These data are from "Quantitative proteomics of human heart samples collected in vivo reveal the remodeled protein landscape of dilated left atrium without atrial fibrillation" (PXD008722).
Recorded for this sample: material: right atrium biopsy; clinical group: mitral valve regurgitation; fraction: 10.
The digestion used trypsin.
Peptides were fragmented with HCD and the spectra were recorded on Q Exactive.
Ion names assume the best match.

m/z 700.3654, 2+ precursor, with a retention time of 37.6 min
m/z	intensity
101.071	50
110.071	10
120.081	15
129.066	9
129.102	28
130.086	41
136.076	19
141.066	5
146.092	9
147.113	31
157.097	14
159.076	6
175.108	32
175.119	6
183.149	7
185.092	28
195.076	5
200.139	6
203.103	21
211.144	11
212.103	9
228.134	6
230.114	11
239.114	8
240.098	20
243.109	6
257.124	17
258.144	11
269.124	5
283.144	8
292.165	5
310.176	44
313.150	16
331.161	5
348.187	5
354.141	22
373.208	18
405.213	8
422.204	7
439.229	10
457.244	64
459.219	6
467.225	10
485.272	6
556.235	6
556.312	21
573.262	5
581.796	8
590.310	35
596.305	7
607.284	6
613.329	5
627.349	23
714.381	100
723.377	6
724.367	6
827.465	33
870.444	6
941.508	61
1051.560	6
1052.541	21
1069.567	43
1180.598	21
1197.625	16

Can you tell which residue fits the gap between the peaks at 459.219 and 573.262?
Delta = 114.043; match: asparagine (N) (residue mass 114.043).

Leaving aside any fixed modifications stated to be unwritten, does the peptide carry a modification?
Nope.

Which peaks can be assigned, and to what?
147.113 y1
310.176 y2
457.244 y3
556.312 y4
627.349 y5
714.381 y6
827.465 y7
941.508 y8
1069.567 y9
1197.625 y10
203.103 b2
331.161 b3
459.219 b4
573.262 b5
129.102 y1-H2O
130.086 y1-NH3
292.165 y2-H2O
1051.560 y9-H2O
1052.541 y9-NH3
1180.598 y10-NH3
590.310 y10-H2O²⁺
185.092 b2-H2O
313.150 b3-H2O
556.235 b5-NH3
175.108 a2
141.066 SA-H2O internal
159.076 SA internal
200.139 NI-CO internal
212.103 TQ-H2O internal
228.134 NI internal
230.114 TQ internal
243.109 QN internal
257.124 QQ internal
258.144 SAV internal
405.213 SAVF internal
101.071 Q immonium
120.081 F immonium
136.076 Y immonium

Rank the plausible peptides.
1. TTQQNISAVFYK - secure

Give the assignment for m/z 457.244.
m/z 457.244 is identified as y3, representing the last 3 residues (FYK), charge 1+.

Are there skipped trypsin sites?
None present.

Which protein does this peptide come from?
Nebulette (NEBL, O76041), residues 585 to 596.